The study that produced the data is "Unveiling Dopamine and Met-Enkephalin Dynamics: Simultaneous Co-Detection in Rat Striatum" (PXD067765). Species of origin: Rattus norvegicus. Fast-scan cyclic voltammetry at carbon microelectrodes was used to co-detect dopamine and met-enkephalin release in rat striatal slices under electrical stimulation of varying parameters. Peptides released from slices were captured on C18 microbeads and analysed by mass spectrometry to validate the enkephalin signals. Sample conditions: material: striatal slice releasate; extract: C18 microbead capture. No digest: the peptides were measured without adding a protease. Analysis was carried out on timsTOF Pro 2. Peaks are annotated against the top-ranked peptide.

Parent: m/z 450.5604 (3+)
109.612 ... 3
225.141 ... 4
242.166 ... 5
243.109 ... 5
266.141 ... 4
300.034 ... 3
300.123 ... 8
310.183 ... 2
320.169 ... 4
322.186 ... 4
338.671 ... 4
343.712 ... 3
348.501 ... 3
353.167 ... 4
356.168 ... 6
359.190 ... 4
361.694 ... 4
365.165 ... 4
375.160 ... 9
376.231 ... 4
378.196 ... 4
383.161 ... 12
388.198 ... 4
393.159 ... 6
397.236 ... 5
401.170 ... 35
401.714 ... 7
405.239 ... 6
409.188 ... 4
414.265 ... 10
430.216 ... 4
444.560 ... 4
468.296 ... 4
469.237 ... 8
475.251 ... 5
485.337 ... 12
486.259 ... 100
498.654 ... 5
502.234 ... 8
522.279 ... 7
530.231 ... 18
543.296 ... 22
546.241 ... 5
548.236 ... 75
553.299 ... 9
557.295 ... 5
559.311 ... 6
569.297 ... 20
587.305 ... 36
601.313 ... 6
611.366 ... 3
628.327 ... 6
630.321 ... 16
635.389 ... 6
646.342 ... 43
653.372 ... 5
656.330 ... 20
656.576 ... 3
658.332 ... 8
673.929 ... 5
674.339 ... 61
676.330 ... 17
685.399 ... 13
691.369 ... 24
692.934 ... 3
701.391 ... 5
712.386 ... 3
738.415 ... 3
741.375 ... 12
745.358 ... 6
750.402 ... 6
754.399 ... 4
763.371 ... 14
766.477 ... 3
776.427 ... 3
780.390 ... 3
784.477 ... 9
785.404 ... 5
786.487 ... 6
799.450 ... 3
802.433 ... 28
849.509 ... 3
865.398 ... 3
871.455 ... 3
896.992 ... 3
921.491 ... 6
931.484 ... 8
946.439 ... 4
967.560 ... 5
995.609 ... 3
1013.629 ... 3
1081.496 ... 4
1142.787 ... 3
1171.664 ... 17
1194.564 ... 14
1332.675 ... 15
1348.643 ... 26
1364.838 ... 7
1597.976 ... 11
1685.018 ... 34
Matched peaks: 243.109 y2, 300.123 y3, 338.671 y6 2+, 383.161 y4-H2O, 401.170 y4, 401.714 b7 2+, 444.560 precursor-H2O 3+, 469.237 b4-NH3, 475.251 b8 2+, 486.259 b4, 530.231 y5-H2O, 548.236 y5, 559.311 a5, 569.297 b5-H2O, 587.305 b5, 646.342 a6, 656.330 b6-H2O, 658.332 y6-H2O, 674.339 b6, 676.330 y6, 745.358 y7-H2O, 763.371 y7, 785.404 b7-NH3, 802.433 b7, 931.484 b8-H2O, 1194.564 b11
Interpretation: RLTDTSKFTGSH
Conf.: 0.99
Mods: none; Error: -10.5 ppm; Matched intensity: 54%; Bonds covered: 8 of 11; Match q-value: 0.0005; Species: Rattus norvegicus; Neutral mass: 1348.659 Da